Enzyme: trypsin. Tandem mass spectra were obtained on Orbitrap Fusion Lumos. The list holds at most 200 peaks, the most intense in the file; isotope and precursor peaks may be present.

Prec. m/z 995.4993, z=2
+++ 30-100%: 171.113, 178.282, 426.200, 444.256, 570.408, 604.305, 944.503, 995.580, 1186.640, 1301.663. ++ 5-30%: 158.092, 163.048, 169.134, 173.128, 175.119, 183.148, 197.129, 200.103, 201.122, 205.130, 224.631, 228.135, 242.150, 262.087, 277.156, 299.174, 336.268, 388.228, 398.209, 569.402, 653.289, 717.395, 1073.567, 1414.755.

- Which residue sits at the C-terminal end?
  Arginine, R.

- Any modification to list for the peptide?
  Yes, specifically carbamidomethylation on C4.

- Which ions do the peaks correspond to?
  158.092 y1-NH3
173.128 a2
175.119 y1
201.122 b2
228.135 int(NL)
262.087 int(TC(+57.02))
388.228 y3
604.305 y5
717.395 y6
944.503 y8
1073.567 y9
1186.640 y10
1301.663 y11
1414.755 y12

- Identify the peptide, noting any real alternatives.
  - VTTC(+57.02)NLDLENLITDVNR | 99%

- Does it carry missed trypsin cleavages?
  None were missed.